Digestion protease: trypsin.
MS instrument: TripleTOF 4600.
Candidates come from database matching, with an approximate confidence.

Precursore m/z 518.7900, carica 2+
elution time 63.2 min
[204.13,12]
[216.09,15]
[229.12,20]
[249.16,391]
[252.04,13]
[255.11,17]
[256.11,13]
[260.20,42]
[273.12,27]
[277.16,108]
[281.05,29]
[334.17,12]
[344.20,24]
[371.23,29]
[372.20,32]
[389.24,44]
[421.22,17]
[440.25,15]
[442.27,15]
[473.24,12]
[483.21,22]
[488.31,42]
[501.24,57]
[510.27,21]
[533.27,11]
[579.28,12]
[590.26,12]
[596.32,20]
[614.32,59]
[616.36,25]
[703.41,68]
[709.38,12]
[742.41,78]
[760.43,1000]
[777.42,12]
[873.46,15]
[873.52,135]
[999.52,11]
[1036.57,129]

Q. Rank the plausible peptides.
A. {"YLGSQVELK": "99%"}

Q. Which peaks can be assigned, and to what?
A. 249.16 -> a2+, 255.11 -> internal GSQ-H2O, 260.20 -> y2+, 273.12 -> internal GSQ, 277.16 -> b2+, 334.17 -> b3+, 371.23 -> y3-H2O+, 372.20 -> y7-NH3++, 389.24 -> y3+, 421.22 -> b4+, 488.31 -> y4+, 510.27 -> precursor-NH3++, 616.36 -> y5+, 703.41 -> y6+, 742.41 -> y7-H2O+, 760.43 -> y7+, 873.52 -> y8+, 1036.57 -> precursor+

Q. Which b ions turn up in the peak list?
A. b2, b3 and b4.